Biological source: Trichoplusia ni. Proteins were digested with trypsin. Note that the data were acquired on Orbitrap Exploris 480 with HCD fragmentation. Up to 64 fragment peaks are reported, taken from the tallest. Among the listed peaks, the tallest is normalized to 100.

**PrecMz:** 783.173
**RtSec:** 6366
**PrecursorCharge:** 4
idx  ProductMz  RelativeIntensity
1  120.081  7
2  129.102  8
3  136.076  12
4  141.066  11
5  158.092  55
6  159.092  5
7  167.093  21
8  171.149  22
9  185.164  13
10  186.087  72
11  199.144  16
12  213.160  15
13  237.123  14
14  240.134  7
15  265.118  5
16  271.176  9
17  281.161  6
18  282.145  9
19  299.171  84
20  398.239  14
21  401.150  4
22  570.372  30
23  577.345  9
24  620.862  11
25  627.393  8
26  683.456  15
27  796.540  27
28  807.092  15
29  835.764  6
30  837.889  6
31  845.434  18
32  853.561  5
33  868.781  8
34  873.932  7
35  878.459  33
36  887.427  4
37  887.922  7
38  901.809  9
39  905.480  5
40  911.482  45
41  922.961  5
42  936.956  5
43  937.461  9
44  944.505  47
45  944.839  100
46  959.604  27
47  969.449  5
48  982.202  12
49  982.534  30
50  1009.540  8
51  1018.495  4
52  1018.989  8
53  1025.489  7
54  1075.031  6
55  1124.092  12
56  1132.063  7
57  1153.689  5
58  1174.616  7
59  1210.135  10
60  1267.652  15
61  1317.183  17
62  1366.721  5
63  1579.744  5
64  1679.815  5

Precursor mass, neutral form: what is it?
It comes to 3128.663 Da, via (m/z − 1.00728) × 4.

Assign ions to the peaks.
* 570.372 = y5
* 683.456 = y6 +L
* 796.540 = y7 +L
* 959.604 = y8 +Y
* 1153.689 = y9 +H(cam)
* 577.345 = y9^2+
* 620.862 = y10^2+ +S
* 1124.092 = y17^2+
* 1174.616 = y18^2+ +T
* 1210.135 = y19^2+ +A
* 807.092 = y19^3+
* 1267.652 = y20^2+ +D
* 845.434 = y20^3+
* 1317.183 = y21^2+ +V
* 878.459 = y21^3+
* 1366.721 = y22^2+ +V
* 911.482 = y22^3+
* 944.505 = y23^3+ +V
* 982.202 = y24^3+ +I
* 186.087 = b2 +NA
* 299.171 = b3 +I
* 398.239 = b4 +V
* 129.102 = y1-18
* 281.161 = b3-18
* 282.145 = b3-17
* 158.092 = a2
* 271.176 = a3
* 171.149 = int. VV-28
* 185.164 = int. IV-28
* 199.144 = int. VV
* 213.160 = int. IV
* 120.081 = Imm-F
* 136.076 = Imm-Y
* 159.092 = Imm-W
* 944.839 = y23^3+ isotope
* 982.534 = y24^3+ isotope

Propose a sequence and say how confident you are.
NAIVVVDATPFRQWYESH(cam)YLLPLGRK (confidence 90%)